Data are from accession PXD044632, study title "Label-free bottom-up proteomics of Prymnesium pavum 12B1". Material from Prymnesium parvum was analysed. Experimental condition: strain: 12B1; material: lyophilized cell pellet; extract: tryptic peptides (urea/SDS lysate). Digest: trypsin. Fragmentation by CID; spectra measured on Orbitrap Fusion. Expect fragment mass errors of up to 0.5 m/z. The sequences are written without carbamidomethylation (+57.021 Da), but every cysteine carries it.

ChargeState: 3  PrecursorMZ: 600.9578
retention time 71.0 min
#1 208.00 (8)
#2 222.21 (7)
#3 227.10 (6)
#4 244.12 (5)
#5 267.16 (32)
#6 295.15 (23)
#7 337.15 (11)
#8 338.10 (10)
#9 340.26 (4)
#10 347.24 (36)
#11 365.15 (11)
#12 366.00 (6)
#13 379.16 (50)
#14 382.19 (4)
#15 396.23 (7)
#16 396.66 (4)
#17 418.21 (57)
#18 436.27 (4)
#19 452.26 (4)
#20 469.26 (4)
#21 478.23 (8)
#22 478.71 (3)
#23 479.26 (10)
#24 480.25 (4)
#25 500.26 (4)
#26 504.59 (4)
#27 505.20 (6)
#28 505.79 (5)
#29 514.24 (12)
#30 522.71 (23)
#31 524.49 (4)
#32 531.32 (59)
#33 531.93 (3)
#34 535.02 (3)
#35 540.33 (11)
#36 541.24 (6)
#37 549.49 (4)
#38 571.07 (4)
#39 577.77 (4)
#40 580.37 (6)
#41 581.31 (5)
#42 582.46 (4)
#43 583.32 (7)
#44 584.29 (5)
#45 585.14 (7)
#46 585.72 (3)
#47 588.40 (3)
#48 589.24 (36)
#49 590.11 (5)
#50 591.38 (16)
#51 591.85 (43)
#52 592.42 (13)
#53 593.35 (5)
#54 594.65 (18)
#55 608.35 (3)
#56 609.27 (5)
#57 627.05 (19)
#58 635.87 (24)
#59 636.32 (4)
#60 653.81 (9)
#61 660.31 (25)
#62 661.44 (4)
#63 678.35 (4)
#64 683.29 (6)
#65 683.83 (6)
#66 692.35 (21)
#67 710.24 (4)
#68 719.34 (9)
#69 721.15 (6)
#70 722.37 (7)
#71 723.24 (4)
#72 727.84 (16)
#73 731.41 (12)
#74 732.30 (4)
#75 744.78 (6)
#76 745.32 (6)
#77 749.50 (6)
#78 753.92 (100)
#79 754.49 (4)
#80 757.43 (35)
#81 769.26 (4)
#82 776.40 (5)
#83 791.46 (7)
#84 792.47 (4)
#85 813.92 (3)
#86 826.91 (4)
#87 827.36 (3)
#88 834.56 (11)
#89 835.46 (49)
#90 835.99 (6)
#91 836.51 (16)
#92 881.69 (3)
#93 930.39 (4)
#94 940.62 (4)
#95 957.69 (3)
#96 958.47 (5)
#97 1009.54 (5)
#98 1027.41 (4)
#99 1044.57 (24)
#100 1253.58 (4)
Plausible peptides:
1. MYSLLHANNPELAGDR (high)
Formula: C77H121N23O25S
Calculated monoisotopic mass: 1799.8625 Da
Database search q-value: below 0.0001
Protein match: Translation initiation factor IF2/IF5 domain-containing protein (AB1Y20_003655, A0AB34J7V1)
Location: 214-229
Observed mass: 1799.852 Da
Stretches of unproven order: H6-N8, G14-D15
Interpreted peaks: 347.24 (y(3)) | 418.21 (y(4)) | 531.32 (y(5)) | 660.31 (y(6)) | 757.43 (y(7)) | 379.16 (y(7) 2+) | 653.81 (y(12) 2+) | 753.92 (y(14) 2+) | 835.46 (y(15) 2+) | 295.15 (b(2)) | 382.19 (b(3)) | 608.35 (b(5)) | 930.39 (b(8)) | 1044.57 (b(9)) | 522.71 (b(9) 2+) | 635.87 (b(11) 2+) | 692.35 (b(12) 2+) | 727.84 (b(13) 2+) | 813.92 (b(15) 2+) | 365.15 (b(3)-NH3) | 478.23 (b(4)-NH3) | 627.05 (b(11)-H2O 2+) | 267.16 (a(2)) | 719.34 (b(13)-NH3 2+ or b(13)-H2O 2+) | 661.44 (y(6) 13C)